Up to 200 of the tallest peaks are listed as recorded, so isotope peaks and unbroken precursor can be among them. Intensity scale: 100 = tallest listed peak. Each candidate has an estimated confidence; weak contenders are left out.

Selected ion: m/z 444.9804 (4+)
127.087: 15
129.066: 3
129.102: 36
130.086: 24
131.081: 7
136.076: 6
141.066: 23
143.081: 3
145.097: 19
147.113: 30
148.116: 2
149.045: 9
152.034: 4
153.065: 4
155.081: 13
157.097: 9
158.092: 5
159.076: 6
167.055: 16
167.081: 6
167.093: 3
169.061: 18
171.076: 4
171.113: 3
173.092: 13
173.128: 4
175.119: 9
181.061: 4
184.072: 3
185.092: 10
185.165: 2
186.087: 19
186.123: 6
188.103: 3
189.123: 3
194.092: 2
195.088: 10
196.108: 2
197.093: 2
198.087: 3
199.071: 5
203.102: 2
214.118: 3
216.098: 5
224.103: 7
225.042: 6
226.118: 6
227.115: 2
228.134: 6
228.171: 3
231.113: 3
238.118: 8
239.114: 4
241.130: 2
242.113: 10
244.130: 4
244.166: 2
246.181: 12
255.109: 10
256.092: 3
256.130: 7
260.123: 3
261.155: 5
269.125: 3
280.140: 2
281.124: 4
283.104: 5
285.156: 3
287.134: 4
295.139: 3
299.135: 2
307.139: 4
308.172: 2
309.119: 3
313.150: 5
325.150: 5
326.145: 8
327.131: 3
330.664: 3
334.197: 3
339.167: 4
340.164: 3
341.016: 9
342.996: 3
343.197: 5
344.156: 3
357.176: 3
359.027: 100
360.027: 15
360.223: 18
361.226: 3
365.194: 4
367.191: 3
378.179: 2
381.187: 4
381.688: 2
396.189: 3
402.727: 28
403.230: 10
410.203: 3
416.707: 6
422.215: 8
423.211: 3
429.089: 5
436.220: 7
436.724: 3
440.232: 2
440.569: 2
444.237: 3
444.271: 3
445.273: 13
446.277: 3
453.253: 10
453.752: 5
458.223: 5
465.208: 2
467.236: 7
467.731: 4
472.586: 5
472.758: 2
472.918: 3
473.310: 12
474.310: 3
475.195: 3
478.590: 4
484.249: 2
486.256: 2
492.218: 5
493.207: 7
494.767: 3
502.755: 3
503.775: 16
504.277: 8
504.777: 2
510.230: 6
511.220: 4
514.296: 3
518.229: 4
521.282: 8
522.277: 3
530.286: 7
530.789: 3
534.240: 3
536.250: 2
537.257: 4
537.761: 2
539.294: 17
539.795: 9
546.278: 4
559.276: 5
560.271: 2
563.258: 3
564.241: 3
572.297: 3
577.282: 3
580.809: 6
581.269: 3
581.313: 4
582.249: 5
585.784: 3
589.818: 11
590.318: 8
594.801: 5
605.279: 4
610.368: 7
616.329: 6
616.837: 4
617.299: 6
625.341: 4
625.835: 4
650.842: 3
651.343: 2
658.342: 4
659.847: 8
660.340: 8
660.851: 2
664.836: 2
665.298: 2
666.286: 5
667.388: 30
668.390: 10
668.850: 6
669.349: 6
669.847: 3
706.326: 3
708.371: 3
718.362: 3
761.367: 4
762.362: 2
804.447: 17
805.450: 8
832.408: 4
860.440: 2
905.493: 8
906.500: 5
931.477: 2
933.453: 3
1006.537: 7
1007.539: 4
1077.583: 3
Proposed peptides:
  ANTGPSATATTHGHINVK (confidence 0.99)
PTMs: none
Intensity explained: 46%
Backbone bonds with an ion: 16 of 17
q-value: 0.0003
Source protein: Protein HBT1 (HBT1, Q07653)
Position in protein: 228-245
Order taken from the database: A1-N2
Annotated peaks: 129.102 y1-H2O, 130.086 y1-NH3, 147.113 y1, 148.116 y1 isotope, 158.092 a2, 169.061 b2-NH3, 186.087 b2, 224.103 internal GPS-H2O, 226.118 internal ATA-H2O, 228.171 y2-H2O, 238.118 internal TGP-H2O, 242.113 internal GPS, 244.130 internal ATA, 246.181 y2, 256.130 internal TGP, 260.123 internal SAT, 269.125 b3-H2O, 287.134 b3, 308.172 internal GHI, 313.150 internal GPSA, 326.145 b4-H2O, 327.131 b4-NH3, 334.197 y6++, 340.164 internal TTH, 343.197 y3-NH3, 344.156 b4, 357.176 internal PSAT, 360.223 y3, 361.226 y3 isotope, 365.194 internal HIN, 402.727 y7++, 403.230 y7++ isotope, 422.215 internal GHIN, 453.253 y8++, 453.752 y8++ isotope, 473.310 y4, 474.310 y4 isotope, 478.590 y14+++, 494.767 y9-H2O++, 503.775 y9++, 504.277 y9++ isotope, 504.777 y9++ 2nd isotope, 510.230 b6-H2O, 511.220 b6-NH3, 530.286 y10-H2O++, 530.789 y10-H2O++ isotope, 539.294 y10++, 539.795 y10++ isotope, 580.809 y11-H2O++, 581.269 b7-H2O, 581.313 y11-H2O++ isotope, 582.249 b7-NH3, 589.818 y11++, 590.318 y11++ isotope, 610.368 y5, 616.329 y12-H2O++, 616.837 y12-H2O++ isotope, 625.341 y12++, 659.847 y13-H2O++, 660.340 y13-NH3++, 667.388 y6, 668.390 y6 isotope, 668.850 y13++, 669.349 y13++ isotope, 669.847 y13++ 2nd isotope, 708.371 y14-H2O++, 804.447 y7, 805.450 y7 isotope, 905.493 y8, 906.500 y8 isotope, 1006.537 y9, 1007.539 y9 isotope, 1077.583 y10

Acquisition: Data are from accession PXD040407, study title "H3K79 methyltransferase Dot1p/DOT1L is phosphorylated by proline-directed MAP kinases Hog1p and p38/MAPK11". Biological source: Saccharomyces cerevisiae. Experimental condition: material: purified Dot1p protein (gel band). Digestion of the proteins employed trypsin. Instrument = Q Exactive HF.